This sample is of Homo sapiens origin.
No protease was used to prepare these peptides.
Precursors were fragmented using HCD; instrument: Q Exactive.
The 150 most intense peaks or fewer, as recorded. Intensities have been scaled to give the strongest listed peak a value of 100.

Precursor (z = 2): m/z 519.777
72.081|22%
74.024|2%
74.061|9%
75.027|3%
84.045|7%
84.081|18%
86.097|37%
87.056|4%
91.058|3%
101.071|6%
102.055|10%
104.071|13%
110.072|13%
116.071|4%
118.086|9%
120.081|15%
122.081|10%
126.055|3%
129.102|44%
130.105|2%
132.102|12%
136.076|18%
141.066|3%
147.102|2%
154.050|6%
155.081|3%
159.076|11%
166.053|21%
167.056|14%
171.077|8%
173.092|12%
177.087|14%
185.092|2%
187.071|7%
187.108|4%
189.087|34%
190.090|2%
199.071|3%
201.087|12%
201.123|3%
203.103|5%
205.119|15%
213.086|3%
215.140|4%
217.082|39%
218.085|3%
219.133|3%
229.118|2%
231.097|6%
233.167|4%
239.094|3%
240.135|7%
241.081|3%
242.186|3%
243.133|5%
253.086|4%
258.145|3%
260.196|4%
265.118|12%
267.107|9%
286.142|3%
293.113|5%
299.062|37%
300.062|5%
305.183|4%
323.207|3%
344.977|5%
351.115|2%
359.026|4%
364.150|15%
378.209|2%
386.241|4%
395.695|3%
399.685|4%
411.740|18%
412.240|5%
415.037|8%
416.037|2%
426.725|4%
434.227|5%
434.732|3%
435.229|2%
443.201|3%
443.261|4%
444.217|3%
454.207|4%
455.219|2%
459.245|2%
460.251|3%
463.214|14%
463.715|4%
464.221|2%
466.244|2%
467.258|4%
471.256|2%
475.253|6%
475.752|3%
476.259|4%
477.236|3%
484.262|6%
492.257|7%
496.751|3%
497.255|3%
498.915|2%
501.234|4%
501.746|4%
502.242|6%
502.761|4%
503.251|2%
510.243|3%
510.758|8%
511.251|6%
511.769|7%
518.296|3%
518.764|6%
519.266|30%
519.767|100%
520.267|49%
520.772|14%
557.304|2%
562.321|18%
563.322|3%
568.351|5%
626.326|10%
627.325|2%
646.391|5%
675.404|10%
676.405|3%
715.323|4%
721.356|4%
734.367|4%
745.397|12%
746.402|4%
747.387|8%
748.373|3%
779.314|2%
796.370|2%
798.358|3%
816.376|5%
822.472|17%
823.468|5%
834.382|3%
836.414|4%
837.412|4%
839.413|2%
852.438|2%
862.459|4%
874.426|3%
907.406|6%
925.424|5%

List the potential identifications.
1. SEFIKEKSA - 99%

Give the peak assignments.
217.082 b2; 86.097 immonium L/I; 189.087 a2; 411.740 y7^2; 84.081 immonium K-NH3; 562.321 y5; 822.472 y7; 120.081 immonium F; 364.150 b3; 177.087 y2; 159.076 y2-H2O; 675.404 y6; 102.055 immonium E; 84.045 immonium E-H2O; 475.253 b8^2; 412.240 y7^2 iso1; 434.227 y4; 823.468 y7 iso1; 734.367 b6; 467.258 y8-H2O^2; 386.241 internal KEK; 305.183 y3; 862.459 b7; 477.236 b4; 518.296 internal EFIK; 475.752 b8^2 iso1; 199.071 b2-H2O; 563.322 y5 iso1; 218.085 b2 iso1; 676.405 y6 iso1; 190.090 a2 iso1; 466.244 b8-H2O^2; 435.229 y4 iso1

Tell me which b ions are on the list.
b2, b3, b4, b6, b7 and b8.

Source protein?
Protein kintoun (DNAAF2, Q9NVR5), residues 752 to 760.